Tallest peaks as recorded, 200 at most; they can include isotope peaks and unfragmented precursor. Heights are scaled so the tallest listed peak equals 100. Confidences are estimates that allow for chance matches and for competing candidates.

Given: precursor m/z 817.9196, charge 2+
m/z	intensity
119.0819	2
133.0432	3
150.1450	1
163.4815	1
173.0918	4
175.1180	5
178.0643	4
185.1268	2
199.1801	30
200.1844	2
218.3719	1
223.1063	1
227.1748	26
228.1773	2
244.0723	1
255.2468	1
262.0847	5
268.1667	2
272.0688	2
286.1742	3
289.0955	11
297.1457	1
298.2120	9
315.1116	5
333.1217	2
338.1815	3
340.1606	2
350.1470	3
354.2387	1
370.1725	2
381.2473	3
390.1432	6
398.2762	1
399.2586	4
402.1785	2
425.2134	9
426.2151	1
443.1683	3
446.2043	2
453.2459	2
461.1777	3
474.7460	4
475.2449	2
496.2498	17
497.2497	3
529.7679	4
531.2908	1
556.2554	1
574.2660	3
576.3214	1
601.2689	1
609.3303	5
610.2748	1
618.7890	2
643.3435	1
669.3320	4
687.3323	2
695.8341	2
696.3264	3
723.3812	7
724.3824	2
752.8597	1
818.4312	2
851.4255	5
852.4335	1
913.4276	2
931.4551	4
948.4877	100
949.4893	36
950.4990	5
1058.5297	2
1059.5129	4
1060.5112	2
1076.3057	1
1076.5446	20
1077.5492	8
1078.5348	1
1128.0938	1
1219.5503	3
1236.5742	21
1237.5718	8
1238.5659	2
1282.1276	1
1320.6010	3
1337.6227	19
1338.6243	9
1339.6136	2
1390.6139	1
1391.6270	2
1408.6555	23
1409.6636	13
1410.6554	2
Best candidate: IIATC(+57.02)QPQNIASYR (99%)
Chemical formula: C70H115N21O22S; Calculated monoisotopic mass: 1633.8246 Da; Explained intensity: 90%; Cleavages seen: 11 of 13; From protein: YnaD (BATR1942_01300, A0ABM5LTX4); Location: 120-133; Taxon: Bacillus atrophaeus; Order not fixed by the main ion series: P7-Q8
Annotation: y1 at 175.1180, y2 at 338.1815, y3 at 425.2134, y4 at 496.2498, y5 at 609.3303, y6 at 723.3812, y8 at 948.4877, y8^2 at 474.7460, y9 at 1076.5446, y10 at 1236.5742, y10^2 at 618.7890, y11 at 1337.6227, y12 at 1408.6555, b2 at 227.1748, b3 at 298.2120, b4 at 399.2586, y8-NH3 at 931.4551, y9-H2O at 1058.5297, y9-NH3 at 1059.5129, y9-H2O^2 at 529.7679, y10-NH3 at 1219.5503, y10-NH3^2 at 610.2748, y11-NH3 at 1320.6010, y12-NH3 at 1391.6270, y12-H2O^2 at 695.8341, y12-NH3^2 at 696.3264, y13-NH3^2 at 752.8597, b4-H2O at 381.2473, b6-H2O at 669.3320, a2 at 199.1801, int(AT) at 173.0918, int(IA) at 185.1268, int(TC(+57.02)-H2O) at 244.0723, int(TC(+57.02)) at 262.0847, int(IAT-H2O) at 268.1667, int(IAT) at 286.1742, int(C(+57.02)Q) at 289.0955, int(ATC(+57.02)-H2O) at 315.1116, int(ATC(+57.02)) at 333.1217, int(PQN) at 340.1606, int(TC(+57.02)Q) at 390.1432, int(IATC(+57.02)) at 446.2043, int(PQNI) at 453.2459, int(ATC(+57.02)Q) at 461.1777, immonium C(cam) at 133.0432, a2 isotope at 200.1844, b2 isotope at 228.1773, y3 isotope at 426.2151, y8^2 isotope at 475.2449, y4 isotope at 497.2497, y6 isotope at 724.3824, y8 isotope at 949.4893, y8 2nd isotope at 950.4990, y9-NH3 isotope at 1060.5112, y9 isotope at 1077.5492, y10 isotope at 1237.5718, y10 2nd isotope at 1238.5659, y11 isotope at 1338.6243, y12 isotope at 1409.6636, y12 2nd isotope at 1410.6554

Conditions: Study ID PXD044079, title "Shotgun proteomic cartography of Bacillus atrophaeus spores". Species: Bacillus atrophaeus ATCC 9372. Proteins were proteolysed with trypsin. Acquisition instrument: Q Exactive HF.